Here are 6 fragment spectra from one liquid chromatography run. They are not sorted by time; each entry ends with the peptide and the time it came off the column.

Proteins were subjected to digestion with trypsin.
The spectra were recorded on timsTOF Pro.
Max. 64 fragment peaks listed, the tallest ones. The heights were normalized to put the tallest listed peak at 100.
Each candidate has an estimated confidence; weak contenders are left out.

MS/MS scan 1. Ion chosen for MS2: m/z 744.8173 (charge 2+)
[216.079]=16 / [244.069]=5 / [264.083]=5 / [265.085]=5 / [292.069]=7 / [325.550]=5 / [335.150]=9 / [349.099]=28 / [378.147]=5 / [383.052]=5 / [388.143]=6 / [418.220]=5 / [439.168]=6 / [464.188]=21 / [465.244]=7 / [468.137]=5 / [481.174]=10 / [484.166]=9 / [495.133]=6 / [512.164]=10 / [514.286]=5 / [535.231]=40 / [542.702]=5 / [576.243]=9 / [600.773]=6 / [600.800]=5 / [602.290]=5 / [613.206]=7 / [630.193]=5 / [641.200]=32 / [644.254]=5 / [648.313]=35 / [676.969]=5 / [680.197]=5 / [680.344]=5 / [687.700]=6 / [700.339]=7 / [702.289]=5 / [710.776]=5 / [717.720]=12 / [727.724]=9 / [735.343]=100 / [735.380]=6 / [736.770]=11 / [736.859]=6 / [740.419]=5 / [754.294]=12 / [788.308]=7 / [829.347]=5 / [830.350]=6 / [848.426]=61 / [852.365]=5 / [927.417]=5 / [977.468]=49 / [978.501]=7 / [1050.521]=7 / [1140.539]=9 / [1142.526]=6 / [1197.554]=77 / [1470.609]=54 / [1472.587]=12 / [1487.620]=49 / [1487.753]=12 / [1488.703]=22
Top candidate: C[Carbamidomethyl]MGYELSLAEC[Carbamidomethyl]R (99%)
Annotation: a2 264.083; y2 335.150; b3 349.099; y3 464.188; int. MGYE 481.174; a4 484.166; b4 512.164; y4 535.231; a5 613.206; b5 641.200; y5 648.313; y6 735.343; b6 754.294; y7 848.426; y8 977.468; y9 1140.539; y10 1197.554
tR = 54.6 min

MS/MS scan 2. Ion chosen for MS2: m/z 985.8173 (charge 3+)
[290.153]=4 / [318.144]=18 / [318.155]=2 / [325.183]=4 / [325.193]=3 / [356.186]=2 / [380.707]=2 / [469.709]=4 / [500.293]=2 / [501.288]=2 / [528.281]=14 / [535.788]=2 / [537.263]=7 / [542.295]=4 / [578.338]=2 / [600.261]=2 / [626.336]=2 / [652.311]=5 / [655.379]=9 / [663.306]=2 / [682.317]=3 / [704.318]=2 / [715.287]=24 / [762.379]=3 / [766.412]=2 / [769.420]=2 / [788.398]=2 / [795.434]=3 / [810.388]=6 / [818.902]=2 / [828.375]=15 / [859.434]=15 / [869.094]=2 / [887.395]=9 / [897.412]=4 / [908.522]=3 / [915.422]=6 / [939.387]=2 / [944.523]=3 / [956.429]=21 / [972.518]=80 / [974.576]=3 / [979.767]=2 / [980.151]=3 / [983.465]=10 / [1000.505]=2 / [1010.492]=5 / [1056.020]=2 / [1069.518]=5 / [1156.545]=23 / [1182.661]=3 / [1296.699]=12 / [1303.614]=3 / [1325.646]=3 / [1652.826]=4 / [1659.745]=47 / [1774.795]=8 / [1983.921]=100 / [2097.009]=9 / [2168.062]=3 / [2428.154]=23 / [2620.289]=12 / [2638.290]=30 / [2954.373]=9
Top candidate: M[Oxidation]GIPLPYAIPINPDGSFSIQIDEDIHS (99%)
Annotation: a3 290.153; b3 318.144; y8-H2O 2+ 469.709; a5 500.293; b5 528.281; int. PINPD 537.263; int. PLPYA 542.295; y5 600.261; y11 2+ 652.311; int. PLPYAI 655.379; y6 715.287; b7 788.398; b8-CH4SO 795.434; y7 828.375; b8 859.434; y16 2+ 887.395; b9-CH4SO 908.522; a9 944.523; y8 956.429; b9 972.518; parent-NH3 3+ 980.151; y18-H2O 2+ 983.465; y9 1069.518; y10 1156.545; b11 1182.661; b12 1296.699; y11 1303.614; b16 1652.826; y15 1659.745; y18 1983.921; y19 2097.009; y20 2168.062; y22 2428.154; y24-H2O 2620.289; y24 2638.290
tR = 96.6 min

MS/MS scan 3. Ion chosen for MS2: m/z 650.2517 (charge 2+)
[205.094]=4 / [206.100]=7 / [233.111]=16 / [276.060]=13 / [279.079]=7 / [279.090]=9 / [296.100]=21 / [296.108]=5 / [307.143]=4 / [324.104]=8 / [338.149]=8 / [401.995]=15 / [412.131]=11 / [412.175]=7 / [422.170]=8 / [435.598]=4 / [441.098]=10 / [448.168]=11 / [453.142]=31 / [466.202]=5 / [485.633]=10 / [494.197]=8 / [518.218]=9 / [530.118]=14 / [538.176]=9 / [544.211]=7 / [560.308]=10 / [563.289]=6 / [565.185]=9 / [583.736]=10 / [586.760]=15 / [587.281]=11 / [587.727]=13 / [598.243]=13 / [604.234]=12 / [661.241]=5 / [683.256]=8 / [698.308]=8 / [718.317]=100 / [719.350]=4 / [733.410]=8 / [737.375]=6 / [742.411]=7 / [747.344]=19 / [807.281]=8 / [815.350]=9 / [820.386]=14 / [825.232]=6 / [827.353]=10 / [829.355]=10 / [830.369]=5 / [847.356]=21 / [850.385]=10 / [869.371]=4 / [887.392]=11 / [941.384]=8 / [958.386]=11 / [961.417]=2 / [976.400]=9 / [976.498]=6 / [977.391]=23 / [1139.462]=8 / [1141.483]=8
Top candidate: C[Carbamidomethyl]YEEPQADC[Carbamidomethyl]K (99%)
Annotation: a2 296.108; y2 307.143; b2 324.104; y3 422.170; b3 453.142; y5-NH3 604.234; y6 718.317; y7-H2O 829.355; y7 847.356; y8-H2O 958.386; y8 976.400; y9 1139.462
tR = 8.3 min

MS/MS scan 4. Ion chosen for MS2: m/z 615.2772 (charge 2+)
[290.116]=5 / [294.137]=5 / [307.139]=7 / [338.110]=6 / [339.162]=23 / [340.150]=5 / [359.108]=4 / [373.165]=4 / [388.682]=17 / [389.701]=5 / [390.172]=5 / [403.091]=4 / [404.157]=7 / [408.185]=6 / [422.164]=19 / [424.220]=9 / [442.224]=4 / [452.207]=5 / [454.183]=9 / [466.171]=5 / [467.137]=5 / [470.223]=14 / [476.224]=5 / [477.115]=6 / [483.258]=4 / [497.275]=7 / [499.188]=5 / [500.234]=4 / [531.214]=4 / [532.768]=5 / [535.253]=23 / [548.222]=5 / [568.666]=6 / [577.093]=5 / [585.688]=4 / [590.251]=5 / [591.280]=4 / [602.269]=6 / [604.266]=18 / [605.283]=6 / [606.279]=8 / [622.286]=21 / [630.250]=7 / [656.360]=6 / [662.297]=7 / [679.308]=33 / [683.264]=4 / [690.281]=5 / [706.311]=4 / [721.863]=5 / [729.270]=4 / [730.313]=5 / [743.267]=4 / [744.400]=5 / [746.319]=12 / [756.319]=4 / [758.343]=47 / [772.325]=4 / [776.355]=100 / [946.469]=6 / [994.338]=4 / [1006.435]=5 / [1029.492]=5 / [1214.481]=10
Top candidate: [Gln->pyro-Glu]-QINDPGSIDC[Carbamidomethyl]K (99%)
Annotation: y2-NH3 290.116; y2 307.139; b3 339.162; y6 2+ 340.150; y7 2+ 388.682; y3-H2O 404.157; y3 422.164; b4 454.183; int. PGSID 470.223; y4 535.253; b6-H2O 590.251; y5-H2O 604.266; parent-H2O 2+ 606.279; y5 622.286; int. PGSIDC[Carbamidomethyl] 630.250; y6 679.308; y7-H2O 758.343; y7 776.355
tR = 40.0 min

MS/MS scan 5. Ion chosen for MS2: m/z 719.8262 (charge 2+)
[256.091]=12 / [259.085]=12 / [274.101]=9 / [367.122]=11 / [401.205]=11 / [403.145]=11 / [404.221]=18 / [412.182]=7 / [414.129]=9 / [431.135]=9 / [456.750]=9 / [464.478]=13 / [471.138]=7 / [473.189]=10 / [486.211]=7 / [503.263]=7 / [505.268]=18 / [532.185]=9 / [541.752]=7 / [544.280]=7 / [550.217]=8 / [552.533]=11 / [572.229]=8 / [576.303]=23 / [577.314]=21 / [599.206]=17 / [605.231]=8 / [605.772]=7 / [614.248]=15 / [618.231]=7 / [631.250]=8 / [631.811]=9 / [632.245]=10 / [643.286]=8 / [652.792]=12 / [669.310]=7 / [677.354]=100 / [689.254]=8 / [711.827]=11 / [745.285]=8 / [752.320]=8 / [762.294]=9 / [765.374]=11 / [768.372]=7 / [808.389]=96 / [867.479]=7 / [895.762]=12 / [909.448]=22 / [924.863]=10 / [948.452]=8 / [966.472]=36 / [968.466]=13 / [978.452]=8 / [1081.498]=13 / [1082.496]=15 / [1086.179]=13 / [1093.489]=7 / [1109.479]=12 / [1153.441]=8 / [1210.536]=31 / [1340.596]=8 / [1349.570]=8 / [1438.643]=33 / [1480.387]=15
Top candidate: VEEDGTMTATATGR (99%)
Annotation: int. DGT-H2O 256.091; int. DGT 274.101; int. EDGT 403.145; y4 404.221; int. EEDG 431.135; b4 473.189; y5 505.268; y6 576.303; y12 2+ 605.772; b6 631.250; y7 677.354; b7 762.294; y8 808.389; y9 909.448; y10-H2O 948.452; y10 966.472; y11 1081.498; y11 iso1 1082.496; y12 1210.536; parent 1438.643
tR = 103.8 min

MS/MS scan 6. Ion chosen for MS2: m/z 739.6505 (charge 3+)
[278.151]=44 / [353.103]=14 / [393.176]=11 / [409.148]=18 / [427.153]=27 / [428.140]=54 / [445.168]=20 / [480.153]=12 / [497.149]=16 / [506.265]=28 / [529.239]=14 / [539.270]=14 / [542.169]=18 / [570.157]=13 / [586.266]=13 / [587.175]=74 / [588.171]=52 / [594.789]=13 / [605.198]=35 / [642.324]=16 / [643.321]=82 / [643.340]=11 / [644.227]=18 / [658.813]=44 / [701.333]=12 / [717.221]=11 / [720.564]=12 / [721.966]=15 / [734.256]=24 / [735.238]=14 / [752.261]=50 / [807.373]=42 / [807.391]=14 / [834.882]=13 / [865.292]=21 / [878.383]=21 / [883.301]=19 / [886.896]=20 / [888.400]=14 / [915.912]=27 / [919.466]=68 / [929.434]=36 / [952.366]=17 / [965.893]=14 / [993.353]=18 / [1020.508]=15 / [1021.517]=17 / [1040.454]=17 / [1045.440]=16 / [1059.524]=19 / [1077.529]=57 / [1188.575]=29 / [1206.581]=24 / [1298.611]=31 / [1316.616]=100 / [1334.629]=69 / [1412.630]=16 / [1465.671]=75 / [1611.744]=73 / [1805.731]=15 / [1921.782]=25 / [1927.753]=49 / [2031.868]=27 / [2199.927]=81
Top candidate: QGSDGC[Carbamidomethyl]FMQEGTLYHIDMK (99%)
Annotation: y2 278.151; y3 393.176; b5-H2O 427.153; b5-NH3 428.140; b5 445.168; int. DGC[Carbamidomethyl]F 480.153; y4 506.265; int. YHID 529.239; y9 2+ 539.270; b6-H2O 587.175; b6-NH3 588.171; y10-H2O 2+ 594.789; b6 605.198; y5 643.321; y11-H2O 2+ 658.813; b7-H2O 734.256; b7-NH3 735.238; b7 752.261; b8-H2O 865.292; y14-NH3 2+ 878.383; b8 883.301; y14 2+ 886.896; y7 919.466; b9-H2O 993.353; y8 1020.508; y8 iso1 1021.517; y9-H2O 1059.524; y9 1077.529; y10-H2O 1188.575; y10 1206.581; y11-H2O 1316.616; y11 1334.629; y12 1465.671; b17-H2O 1921.782; y16-NH3 1927.753; y17 2031.868
tR = 64.0 min